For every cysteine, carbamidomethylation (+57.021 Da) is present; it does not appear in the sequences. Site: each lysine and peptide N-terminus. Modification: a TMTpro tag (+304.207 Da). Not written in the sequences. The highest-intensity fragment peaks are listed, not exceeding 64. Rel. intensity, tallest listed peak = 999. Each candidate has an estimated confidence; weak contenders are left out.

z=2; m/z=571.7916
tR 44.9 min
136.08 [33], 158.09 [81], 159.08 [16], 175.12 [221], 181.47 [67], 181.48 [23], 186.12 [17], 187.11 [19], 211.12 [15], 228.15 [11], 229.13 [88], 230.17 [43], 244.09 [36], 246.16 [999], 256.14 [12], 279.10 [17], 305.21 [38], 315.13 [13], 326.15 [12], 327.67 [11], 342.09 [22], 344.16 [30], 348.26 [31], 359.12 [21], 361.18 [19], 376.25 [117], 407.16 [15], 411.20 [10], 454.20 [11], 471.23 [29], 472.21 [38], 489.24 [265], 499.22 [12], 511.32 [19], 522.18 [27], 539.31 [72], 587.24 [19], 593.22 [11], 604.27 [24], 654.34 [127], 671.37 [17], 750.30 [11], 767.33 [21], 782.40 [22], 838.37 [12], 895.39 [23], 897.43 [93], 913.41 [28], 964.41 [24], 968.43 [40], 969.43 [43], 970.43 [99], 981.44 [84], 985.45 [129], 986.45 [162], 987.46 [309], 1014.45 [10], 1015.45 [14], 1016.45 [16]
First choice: AYDQDAR - very high
Modifications: only the fixed ones; Chemical formula: C42[13C]7H76N12[15N]2O17; Theoretical neutral mass: 1141.5688 Da; Mass error: -0.2 ppm; Share of listed intensity explained: 66%; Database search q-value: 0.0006; Precursor neutral mass: 1141.569 Da; Residues whose order the peaks leave open: none
Interpreted peaks:
175.12  y1
246.16  y2
361.18  y3
489.24  y4
604.27  y5
767.33  y6
376.25  b1
539.31  b2
654.34  b3
782.40  b4
897.43  b5
158.09  y1-NH3
228.15  y2-H2O
229.13  y2-NH3
344.16  y3-NH3
471.23  y4-H2O
472.21  y4-NH3
587.24  y5-NH3
750.30  y6-NH3
348.26  a1
511.32  a2
244.09  int(DQ)
279.10  int(YD)
315.13  int(QDA)
359.12  int(DQD)
407.16  int(YDQ)
522.18  int(YDQD)
136.08  immonium Y
305.21  intact tag

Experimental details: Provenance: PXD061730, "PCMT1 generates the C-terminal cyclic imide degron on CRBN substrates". Organisms in this study: Homo sapiens and Mus musculus. Sample details: run type: fraction series; material: hippocampus; tmt channels: wild type and Crbn knockout mice (4 each); fraction: 4. Enzymatic digestion was performed using trypsin. Spectra were acquired by HCD fragmentation; the instrument was Orbitrap Eclipse.